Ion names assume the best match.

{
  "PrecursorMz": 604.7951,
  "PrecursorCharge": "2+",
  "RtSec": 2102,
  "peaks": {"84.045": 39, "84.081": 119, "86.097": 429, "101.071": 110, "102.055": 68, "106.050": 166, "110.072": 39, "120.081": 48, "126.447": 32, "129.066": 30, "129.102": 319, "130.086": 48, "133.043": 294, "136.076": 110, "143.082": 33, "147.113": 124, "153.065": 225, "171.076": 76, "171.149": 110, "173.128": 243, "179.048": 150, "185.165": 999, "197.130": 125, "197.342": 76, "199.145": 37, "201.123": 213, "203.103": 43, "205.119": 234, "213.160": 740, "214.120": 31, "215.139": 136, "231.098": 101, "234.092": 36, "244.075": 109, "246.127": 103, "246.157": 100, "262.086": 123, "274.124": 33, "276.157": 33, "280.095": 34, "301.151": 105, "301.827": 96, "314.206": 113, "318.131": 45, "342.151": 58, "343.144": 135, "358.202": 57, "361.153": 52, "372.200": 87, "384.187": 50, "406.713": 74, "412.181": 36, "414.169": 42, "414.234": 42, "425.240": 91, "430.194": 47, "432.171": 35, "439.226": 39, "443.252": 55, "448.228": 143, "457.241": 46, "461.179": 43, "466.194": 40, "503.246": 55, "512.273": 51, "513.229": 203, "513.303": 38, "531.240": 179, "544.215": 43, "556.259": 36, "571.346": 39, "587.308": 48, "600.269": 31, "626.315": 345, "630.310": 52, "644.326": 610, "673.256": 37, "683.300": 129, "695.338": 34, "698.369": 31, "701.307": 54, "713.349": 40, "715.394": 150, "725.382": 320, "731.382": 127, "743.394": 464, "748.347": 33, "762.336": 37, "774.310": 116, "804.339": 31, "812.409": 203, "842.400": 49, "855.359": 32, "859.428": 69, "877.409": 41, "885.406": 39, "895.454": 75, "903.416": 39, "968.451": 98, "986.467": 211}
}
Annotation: [(106.050, "y1 +S"), (205.119, "y2 +V"), (466.194, "y4 +C(cam)T"), (213.160, "b2 +LV"), (314.206, "b3 +T"), (443.252, "b4 +E"), (587.308, "b6 +SG"), (644.326, "b7 +G"), (743.394, "b8 +V"), (903.416, "b9 +C(cam)"), (425.240, "b4-18"), (512.273, "b5-18"), (626.315, "b7-18"), (725.382, "b8-18"), (885.406, "b9-18"), (986.467, "b10-18"), (185.165, "a2"), (715.394, "a8"), (173.128, "internal-VT-28"), (201.123, "internal-VT"), (203.103, "internal-TE-28"), (214.120, "internal-GGV"), (231.098, "internal-TE"), (234.092, "internal-C(cam)T-28"), (244.075, "internal-C(cam)T-18"), (262.086, "internal-C(cam)T"), (301.151, "internal-SGGV"), (318.131, "internal-TES"), (343.144, "internal-VC(cam)T-18"), (361.153, "internal-VC(cam)T"), (84.045, "imm. E-18"), (86.097, "imm. L/I"), (102.055, "imm. E"), (133.043, "imm. C(cam)")]
Putative peptide: LVTESGGVC(cam)TVS (99%)
Modifications: carbamidomethylation on C9; Formula: C49H85N13O20S; Monoisotopic mass: 1207.5755 Da; Error: +0.2 ppm; Intensity explained: 57%; Measured neutral mass: 1207.576 Da; Termini: one end was not made by the enzyme; Residues whose order the peaks leave open: L1-V2, S5-G6

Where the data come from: Organism(s): Sordaria macrospora. Experimental condition: strain: R19027 (wild type); genotype: wild type; genome: PRJNA391581; material: mycelium; time: 7 days; medium: BMM liquid medium; method: trypsin digestion, pH 8. Proteins were cut into peptides with trypsin.